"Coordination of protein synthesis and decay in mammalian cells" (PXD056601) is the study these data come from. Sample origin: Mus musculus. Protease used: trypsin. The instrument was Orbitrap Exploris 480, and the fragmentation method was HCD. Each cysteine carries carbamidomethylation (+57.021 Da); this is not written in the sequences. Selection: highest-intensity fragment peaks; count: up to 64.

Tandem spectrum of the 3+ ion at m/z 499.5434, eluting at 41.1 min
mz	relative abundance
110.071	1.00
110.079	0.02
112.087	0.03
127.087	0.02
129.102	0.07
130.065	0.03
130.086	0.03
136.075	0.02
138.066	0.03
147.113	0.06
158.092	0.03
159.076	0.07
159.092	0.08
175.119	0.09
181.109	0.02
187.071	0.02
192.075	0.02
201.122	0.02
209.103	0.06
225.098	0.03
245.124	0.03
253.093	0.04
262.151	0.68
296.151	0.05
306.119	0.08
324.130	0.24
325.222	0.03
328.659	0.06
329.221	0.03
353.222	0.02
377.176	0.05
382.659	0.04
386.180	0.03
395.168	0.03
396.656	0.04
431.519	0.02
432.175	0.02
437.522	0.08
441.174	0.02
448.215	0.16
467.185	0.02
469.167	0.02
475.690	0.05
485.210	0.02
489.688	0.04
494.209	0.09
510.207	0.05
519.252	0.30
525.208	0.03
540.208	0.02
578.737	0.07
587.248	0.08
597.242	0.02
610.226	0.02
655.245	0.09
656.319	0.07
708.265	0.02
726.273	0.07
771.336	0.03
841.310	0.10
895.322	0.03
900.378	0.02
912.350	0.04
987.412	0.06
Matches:
1. DAHWSEDHAADSR 99%
Modifications: none | Elemental formula: C61H85N21O24 | Calculated mass: 1495.6076 Da | Matched intensity: 78% | Bonds covered: 11 of 12 | Protein: ADP-ribose pyrophosphatase, mitochondrial (Nudt9, Q8BVU5) | Species: Mus musculus | Neutral mass: 1495.608 Da | Order not fixed by the main ion series: D1-A2
Annotated peaks:
mz,ion
110.07,imm(H)
112.09,imm(R-NH3)
158.09,y1-NH3
159.08,a2
159.09,imm(W)
175.12,y1
181.11,internal-AH-CO
187.07,b2
209.10,internal-AH
225.10,internal-DH-CO
245.12,y2-NH3
253.09,internal-DH
262.15,y2
306.12,b3-H2O
324.13,b3
328.66,y6^2+
377.18,y3
395.17,internal-DHAA
437.52,y11^3+
448.22,y4
469.17,internal-SEDH
489.69,b8^2+
494.21,y9^2+
510.21,b4
519.25,y5
525.21,b9^2+
578.74,y10-NH3^2+
587.25,y10^2+
597.24,b5
771.34,y7
841.31,b7
900.38,y8
987.41,y9